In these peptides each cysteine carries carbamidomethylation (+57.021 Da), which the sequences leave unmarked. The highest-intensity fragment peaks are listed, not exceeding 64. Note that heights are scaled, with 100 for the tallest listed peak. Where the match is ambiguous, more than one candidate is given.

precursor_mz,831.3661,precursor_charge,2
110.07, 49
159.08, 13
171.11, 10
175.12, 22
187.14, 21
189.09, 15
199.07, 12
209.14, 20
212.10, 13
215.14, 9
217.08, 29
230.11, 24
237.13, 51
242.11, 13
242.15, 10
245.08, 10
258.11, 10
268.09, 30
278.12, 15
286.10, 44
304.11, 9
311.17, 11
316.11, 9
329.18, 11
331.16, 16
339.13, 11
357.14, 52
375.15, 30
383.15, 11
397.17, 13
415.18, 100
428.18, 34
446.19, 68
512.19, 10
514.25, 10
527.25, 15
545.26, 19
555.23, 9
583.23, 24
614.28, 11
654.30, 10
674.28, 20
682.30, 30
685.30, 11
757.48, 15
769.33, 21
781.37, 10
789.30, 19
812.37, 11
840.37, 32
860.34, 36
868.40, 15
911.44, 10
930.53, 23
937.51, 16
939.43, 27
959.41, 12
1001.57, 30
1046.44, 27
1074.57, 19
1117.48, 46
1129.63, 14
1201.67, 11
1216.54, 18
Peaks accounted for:
278.12  y2
415.18  y3
514.25  y4
674.28  y5
789.30  y6
860.34  y7
959.41  y8
1046.44  y9
1117.48  y10
1216.54  y11
217.08  b2
304.11  b3
375.15  b4
446.19  b5
545.26  b6
397.17  y3-H2O
199.07  b2-H2O
286.10  b3-H2O
357.14  b4-H2O
428.18  b5-H2O
527.25  b6-H2O
189.09  a2
159.08  internal SA
171.11  internal AV
209.14  internal VH-CO
212.10  internal SAA-H2O
230.11  internal SAA
237.13  internal VH
242.15  internal AAV
329.18  internal SAAV
331.16  internal TSAA
512.19  internal DCVH
110.07  H immonium
Putative peptide: DTSAAVASVADCVHVC (firm, 99%)
PTMs: only the fixed ones; Molecular formula: C66H108N20O26S2; Precursor mass error: -0.5 ppm; Explained intensity: 63%; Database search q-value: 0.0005; Taxon: Spodoptera frugiperda; Neutral mass: 1660.718 Da; Termini: one end was not made by the enzyme

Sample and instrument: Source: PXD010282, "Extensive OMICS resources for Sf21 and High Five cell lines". The study covers Spodoptera frugiperda and Trichoplusia ni. Recorded for this sample: strain: Sf21; material: cells; extract: tryptic peptides, high pH reversed-phase prefractionated; method: MaxQuant Andromeda peak list, HCD FTMS. The protein sample was treated with trypsin for digestion. The software merged each recognised isotope cluster into one peak at charge 1.